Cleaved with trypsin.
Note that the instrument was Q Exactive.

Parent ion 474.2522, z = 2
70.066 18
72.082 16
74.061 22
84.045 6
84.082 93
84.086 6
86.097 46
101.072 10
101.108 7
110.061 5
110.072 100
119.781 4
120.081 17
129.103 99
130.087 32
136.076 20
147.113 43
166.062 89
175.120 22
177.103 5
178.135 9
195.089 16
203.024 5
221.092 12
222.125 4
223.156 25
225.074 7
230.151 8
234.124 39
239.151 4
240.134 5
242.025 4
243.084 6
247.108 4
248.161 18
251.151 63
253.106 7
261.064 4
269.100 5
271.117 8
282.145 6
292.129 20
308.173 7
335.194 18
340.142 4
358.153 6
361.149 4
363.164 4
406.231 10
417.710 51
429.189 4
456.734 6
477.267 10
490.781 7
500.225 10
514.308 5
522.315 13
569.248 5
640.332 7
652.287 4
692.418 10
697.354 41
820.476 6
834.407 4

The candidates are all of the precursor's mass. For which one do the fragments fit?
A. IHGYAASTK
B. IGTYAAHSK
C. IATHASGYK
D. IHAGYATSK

Option: A; peptide: IHGYAASTK. The counts of b and y ions that match are 11 for A, 3 for B, 3 for C and 7 for D.

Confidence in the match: 99%
Fragment assignments: y1 147.113 | y2 248.161 | y3 335.194 | y4 406.231 | y5 477.267 | y6 640.332 | y7 697.354 | y8 834.407 | y8^2 417.710 | b2 251.151 | b3 308.173 | y1-H2O 129.103 | y1-NH3 130.087 | y2-H2O 230.151 | a2 223.156 | internal-HG 195.089 | internal-GY 221.092 | internal-GYA 292.129 | internal-HGY 358.153 | internal-HGYA 429.189 | imm T 74.061 | imm K-NH3 84.082 | imm L/I 86.097 | imm K 101.108 | imm H 110.072 | imm Y 136.076